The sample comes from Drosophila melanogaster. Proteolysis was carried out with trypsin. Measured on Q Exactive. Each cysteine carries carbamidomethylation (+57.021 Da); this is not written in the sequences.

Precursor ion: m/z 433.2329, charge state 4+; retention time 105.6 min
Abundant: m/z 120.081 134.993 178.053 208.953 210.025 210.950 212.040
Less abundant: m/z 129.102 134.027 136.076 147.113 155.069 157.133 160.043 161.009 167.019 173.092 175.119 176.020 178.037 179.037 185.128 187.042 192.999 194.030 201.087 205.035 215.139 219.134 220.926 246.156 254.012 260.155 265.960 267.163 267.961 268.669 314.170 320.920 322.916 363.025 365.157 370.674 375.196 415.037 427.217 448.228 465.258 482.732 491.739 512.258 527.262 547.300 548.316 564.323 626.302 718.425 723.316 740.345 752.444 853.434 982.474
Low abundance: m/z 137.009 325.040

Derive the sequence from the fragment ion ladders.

The neutral mass is 1728.902 Da for the 4+ precursor at m/z 433.2329.

In the y series, reading runs from the C-terminus and begins at water plus a proton (19.018):
y1 175.119: +156.101 = R
y2 246.156: +71.037 = A
y3 375.196: +129.040 = E
y4 512.258: +137.062 = H
y5 626.302: +114.044 = N
y6 740.345: +114.043 = N
y7 853.434: +113.089 = L/I
y8 982.474: +129.040 = E
From the final y ion to the whole peptide (MH+): 747.44 = a gap of unknown composition

The b ions, taken from the N-terminus, build up from a proton (1.007):
b 465.258: +464.251 = a gap of unknown composition
b 564.323: +99.065 = V

The complement of y 982.474 lies 184.12 from b 564.323: possibly A + L/I

From these steps alone: <464.251>V<184.12>ELNNHEAR. Read L as L or I.

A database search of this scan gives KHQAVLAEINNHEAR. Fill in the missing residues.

464.251 Da is KHQA, whose residues add up to 464.250.
184.12 Da is LA, whose residues add up to 184.121.
The peptide's calculated mass is 1728.902 Da.

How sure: confident
Assignments: {"y1": 175.12, "y2": 246.16, "y3": 375.20, "y4": 512.26, "y5": 626.30, "y6": 740.35, "y6^2": 370.67, "y7": 853.43, "y7^2": 427.22, "y8": 982.47, "y8^2": 491.74, "y9^2": 527.26, "b4": 465.26, "b5": 564.32, "y6-NH3": 723.32, "y8-H2O^2": 482.73, "b4-NH3": 448.23, "b5-NH3": 547.30, "int(LAE)": 314.17}